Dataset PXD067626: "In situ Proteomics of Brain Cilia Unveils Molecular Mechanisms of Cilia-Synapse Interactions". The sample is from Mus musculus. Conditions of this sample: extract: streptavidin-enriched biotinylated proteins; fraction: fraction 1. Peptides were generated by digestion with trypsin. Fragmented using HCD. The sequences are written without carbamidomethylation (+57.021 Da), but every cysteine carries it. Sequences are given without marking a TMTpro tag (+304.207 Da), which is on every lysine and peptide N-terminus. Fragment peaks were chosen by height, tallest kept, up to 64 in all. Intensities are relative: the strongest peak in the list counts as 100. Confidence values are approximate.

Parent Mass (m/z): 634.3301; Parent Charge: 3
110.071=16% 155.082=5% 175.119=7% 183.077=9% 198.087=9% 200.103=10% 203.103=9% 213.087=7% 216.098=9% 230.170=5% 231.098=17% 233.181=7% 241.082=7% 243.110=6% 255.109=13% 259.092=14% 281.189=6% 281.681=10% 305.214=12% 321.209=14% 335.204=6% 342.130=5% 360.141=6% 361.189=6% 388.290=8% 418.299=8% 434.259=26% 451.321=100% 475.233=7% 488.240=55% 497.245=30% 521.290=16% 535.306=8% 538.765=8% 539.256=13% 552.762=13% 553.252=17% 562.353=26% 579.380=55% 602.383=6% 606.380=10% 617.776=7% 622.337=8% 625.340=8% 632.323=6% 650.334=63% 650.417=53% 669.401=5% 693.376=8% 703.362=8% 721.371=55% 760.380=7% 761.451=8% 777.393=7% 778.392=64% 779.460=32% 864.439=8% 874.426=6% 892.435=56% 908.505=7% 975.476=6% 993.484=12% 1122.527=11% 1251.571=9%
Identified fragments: 451.32 [y1 +K], 579.38 [y2 +Q], 650.42 [y3 +A], 779.46 [y4 +E], 908.51 [y5 +E], 434.26 [b1 +E], 521.29 [b2 +S], 650.33 [b3 +E], 721.37 [b4 +A], 778.39 [b5 +G], 892.44 [b6 +N], 993.48 [b7 +T], 1122.53 [b8 +E], 1251.57 [b9 +E], 562.35 [y2-NH3], 281.68 [y2-NH3++], 761.45 [y4-H2O], 632.32 [b3-H2O], 703.36 [b4-H2O], 760.38 [b5-H2O], 874.43 [b6-H2O], 975.48 [b7-H2O], 622.34 [a3], 693.38 [a4], 864.44 [a6], 198.09 [int. NT-H2O], 200.10 [int. AQ], 203.10 [int. TE-CO], 213.09 [int. TE-H2O], 216.10 [int. NT], 231.10 [int. TE], 241.08 [int. EE-H2O], 243.11 [int. AGN], 259.09 [int. EE], 342.13 [int. TEE-H2O], 360.14 [int. TEE], 305.21 [tag ion]
Proposed peptide: ESEAGNTEEAQK
P(correct): 99%
Theoretical neutral mass: 1899.9671 Da
Precursor mass error: +0.7 ppm
Explained intensity: 72%
Protein: Protein FAM114A2 (Fam114a2, Q8VE88)
Location: 353-364
Protein's organism: Mus musculus
Neutral mass: 1899.968 Da
Order not fixed by the main ion series: none